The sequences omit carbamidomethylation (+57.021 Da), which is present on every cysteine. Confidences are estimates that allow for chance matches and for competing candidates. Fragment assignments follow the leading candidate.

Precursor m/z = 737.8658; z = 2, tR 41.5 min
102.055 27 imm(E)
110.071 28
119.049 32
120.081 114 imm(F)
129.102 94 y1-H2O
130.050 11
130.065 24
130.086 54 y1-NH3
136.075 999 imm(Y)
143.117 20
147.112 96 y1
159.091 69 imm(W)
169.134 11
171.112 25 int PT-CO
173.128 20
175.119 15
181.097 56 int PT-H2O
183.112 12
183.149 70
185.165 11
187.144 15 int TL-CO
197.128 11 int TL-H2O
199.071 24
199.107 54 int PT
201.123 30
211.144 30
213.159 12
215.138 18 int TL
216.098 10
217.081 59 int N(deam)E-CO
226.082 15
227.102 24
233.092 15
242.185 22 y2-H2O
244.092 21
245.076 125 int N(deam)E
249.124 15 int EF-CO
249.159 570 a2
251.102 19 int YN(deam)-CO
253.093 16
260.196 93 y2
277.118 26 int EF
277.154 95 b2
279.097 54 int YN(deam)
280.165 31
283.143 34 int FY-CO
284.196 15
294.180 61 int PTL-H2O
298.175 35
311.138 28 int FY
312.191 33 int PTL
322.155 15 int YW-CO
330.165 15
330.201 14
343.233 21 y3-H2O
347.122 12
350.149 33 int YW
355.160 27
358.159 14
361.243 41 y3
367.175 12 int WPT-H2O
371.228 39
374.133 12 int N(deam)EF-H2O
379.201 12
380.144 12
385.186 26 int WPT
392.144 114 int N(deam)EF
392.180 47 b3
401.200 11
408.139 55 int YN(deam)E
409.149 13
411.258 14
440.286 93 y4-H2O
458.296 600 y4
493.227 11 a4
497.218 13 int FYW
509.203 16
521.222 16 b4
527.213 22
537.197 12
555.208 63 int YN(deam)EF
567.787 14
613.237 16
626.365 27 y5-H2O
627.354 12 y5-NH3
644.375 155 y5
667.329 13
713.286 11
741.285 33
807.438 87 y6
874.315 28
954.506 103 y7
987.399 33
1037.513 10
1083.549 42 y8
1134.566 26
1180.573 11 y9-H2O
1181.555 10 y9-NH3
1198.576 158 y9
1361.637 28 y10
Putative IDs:
  LYN(deam)EFYWPTLK, 0.99
Elemental formula: C74H99N13O19
Theoretical neutral mass: 1473.7180 Da
Backbone bonds with an ion: 10 of 10
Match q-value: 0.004
From protein: Uroporphyrinogen decarboxylase (URO-D) domain-containing protein (TEPIRE1_0336, U4QIK4)
Location: 279-289
Species: Tepidanaerobacter acetatoxydans
Residues whose order the peaks leave open: none

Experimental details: The sample: organism: SEM1b microbial consortium (Ruminiclostridium thermocellum, Coprothermobacter proteolyticus, Methanothermobacter thermautotrophicus and others); material: cells from culture; medium: spruce cellulose medium; time: 18 h. Digestion enzyme: trypsin. Fragmentation by HCD; spectra measured on Q Exactive.